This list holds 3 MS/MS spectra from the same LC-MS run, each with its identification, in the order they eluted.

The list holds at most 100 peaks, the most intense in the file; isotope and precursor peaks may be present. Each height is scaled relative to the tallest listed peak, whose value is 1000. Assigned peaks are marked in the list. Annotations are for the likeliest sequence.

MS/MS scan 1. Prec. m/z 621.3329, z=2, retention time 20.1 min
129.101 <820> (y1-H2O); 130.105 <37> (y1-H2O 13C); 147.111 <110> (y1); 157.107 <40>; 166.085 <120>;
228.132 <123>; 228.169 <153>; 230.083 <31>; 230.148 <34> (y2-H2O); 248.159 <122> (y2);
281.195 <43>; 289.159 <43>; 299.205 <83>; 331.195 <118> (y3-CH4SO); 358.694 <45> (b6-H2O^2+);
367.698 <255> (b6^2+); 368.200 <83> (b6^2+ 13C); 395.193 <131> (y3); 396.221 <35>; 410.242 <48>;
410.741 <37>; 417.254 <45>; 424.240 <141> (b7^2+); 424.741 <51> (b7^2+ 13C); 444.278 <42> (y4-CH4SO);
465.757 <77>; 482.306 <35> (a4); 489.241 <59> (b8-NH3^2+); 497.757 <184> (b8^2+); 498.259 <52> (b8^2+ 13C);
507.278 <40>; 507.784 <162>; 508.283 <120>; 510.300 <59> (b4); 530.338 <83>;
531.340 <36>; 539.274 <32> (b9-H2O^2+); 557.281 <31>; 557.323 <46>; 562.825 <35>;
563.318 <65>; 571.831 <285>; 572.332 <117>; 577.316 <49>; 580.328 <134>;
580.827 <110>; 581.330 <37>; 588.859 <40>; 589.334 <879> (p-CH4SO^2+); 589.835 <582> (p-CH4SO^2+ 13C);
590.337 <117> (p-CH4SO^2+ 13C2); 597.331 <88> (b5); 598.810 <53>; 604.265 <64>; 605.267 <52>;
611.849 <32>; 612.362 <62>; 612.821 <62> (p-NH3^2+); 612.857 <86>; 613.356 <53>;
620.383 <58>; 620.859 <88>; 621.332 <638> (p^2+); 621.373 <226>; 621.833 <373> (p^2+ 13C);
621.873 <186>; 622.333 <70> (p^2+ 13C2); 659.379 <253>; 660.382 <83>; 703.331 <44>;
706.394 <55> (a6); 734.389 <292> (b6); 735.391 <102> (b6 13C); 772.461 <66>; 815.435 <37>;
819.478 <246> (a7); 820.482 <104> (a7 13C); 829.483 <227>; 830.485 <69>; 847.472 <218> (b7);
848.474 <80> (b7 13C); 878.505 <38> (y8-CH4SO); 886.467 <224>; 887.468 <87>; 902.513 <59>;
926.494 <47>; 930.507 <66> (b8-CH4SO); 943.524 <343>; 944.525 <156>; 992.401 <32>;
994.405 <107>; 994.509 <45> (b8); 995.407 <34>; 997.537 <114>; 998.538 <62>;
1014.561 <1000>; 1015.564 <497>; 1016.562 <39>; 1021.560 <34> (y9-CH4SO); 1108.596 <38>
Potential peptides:
  RE(me)PISHIM(ox)TK (90%)
Modifications: methylation on E2 and oxidation on M8
Intensity explained: 49%
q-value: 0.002
Protein match: CBS domain containing protein (Fjoh_1068, A5FL09)
Species: Flavobacterium johnsoniae
Neutral mass: 1240.651 Da

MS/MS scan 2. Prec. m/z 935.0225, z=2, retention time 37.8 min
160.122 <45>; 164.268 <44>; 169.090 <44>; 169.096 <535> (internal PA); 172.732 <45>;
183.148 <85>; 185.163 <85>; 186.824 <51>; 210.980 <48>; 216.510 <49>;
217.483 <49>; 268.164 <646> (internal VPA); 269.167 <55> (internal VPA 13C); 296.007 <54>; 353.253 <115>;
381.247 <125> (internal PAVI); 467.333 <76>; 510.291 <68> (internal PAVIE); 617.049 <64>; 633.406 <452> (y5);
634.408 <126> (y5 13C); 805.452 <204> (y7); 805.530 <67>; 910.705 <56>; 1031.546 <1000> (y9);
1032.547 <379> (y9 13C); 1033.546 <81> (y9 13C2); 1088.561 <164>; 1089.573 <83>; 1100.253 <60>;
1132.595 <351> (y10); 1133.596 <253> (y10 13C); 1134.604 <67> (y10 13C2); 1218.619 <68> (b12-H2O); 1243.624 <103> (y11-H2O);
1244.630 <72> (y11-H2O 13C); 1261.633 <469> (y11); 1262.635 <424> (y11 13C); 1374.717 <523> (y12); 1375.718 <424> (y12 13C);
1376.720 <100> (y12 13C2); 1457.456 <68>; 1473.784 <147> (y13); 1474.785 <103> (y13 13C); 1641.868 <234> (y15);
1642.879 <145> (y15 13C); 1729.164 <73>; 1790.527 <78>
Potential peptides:
  KVPAVIETPEGDFIGIR(me2) (85%)
Modifications: dimethylation on R17
Intensity explained: 83%
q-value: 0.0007
Protein match: Dihydrolipoamide acetyltransferase component of pyruvate dehydrogenase complex (Fjoh_4988, A5F9X8)
Species: Flavobacterium johnsoniae
Neutral mass: 1868.030 Da

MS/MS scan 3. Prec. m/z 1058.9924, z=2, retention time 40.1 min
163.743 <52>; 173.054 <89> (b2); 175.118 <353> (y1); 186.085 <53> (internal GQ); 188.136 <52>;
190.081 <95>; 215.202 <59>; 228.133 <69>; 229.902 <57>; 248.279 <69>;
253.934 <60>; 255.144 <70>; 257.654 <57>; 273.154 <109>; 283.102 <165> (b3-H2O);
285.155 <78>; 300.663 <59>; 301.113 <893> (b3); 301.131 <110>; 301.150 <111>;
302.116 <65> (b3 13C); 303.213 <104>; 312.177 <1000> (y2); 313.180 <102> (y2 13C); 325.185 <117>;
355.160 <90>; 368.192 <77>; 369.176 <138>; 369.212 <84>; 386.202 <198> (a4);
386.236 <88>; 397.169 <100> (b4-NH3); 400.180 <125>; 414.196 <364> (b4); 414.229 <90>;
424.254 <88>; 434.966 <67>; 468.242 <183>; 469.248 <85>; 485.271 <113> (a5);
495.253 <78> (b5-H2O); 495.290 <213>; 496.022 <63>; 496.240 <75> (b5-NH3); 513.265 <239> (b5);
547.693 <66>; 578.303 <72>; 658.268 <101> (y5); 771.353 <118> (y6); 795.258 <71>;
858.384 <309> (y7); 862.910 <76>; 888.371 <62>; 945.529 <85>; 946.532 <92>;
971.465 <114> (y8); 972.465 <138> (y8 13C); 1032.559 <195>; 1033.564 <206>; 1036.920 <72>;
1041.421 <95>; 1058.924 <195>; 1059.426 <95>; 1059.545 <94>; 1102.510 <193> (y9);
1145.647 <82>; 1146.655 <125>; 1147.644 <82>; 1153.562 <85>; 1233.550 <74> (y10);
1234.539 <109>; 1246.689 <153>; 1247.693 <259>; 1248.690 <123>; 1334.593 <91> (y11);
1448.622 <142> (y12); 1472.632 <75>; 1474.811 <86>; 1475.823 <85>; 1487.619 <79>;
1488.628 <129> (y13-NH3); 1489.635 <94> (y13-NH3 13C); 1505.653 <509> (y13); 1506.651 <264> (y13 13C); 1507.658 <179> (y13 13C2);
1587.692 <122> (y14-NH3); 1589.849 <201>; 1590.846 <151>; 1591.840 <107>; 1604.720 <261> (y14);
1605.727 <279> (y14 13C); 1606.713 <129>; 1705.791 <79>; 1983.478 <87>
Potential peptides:
  N(deam)GQIVVGNTMMLSLAC(cam)DHR (90%)
Modifications: deamidation on N1 and carbamidomethylation on C16
Intensity explained: 53%
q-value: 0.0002
Protein match: Dihydrolipoamide acetyltransferase component of pyruvate dehydrogenase complex (Fjoh_1552, A5FJN7)
Species: Flavobacterium johnsoniae
Neutral mass: 2115.970 Da

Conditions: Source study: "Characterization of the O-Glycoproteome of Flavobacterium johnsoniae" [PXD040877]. Species sampled: Flavobacterium johnsoniae UW101. The sample: strain: UW101; material: soluble fraction; extract: SDS-PAGE gel bands, trypsin digest. The protease here was trypsin. Measured on Orbitrap Fusion Lumos.